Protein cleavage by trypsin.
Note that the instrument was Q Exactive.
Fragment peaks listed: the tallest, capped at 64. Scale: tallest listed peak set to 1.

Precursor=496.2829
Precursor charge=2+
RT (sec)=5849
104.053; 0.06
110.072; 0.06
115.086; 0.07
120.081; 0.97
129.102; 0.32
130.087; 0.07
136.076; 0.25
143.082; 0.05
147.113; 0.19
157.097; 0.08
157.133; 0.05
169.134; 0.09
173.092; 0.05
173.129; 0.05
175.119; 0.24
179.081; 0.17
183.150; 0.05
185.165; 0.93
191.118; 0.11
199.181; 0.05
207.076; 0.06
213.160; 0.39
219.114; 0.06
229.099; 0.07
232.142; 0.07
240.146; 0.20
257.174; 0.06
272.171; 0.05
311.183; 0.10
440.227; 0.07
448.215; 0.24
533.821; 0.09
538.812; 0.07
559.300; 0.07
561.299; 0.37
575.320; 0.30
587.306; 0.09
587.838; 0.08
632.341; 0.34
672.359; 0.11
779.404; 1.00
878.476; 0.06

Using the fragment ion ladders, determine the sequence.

The precursor appears at m/z 496.2829 with charge 2+; its neutral mass is 990.551 Da.

Take water plus a proton (19.018) as the start and read the y series from the C-terminus:
y1 175.119: +156.101 = R
y2 232.142: +57.023 = G
y4 448.215: +216.073 = a gap (could be D + T, or E + S, in either order)
y5 561.299: +113.084 = L/I
y6 632.341: +71.042 = A
y7 779.404: +147.063 = F
y8 878.476: +99.072 = V
Last y ion to MH+: 113.08 = L/I

That gives LVFAL[216.073 Da]GR; these steps do not settle the rest. Any L could be I.

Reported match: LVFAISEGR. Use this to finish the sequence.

- SE: calculated 216.075, observed 216.073
Its calculated mass is 990.550 Da, and the precursor gives 990.551.

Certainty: very strong
What each peak is: 120.08 is Imm-F | 175.12 is y1 | 185.17 is a2 | 191.12 is internal FA-CO | 213.16 is b2 | 219.11 is internal FA | 232.14 is y2 | 448.22 is y4 | 561.30 is y5 | 632.34 is y6 | 779.40 is y7 | 878.48 is y8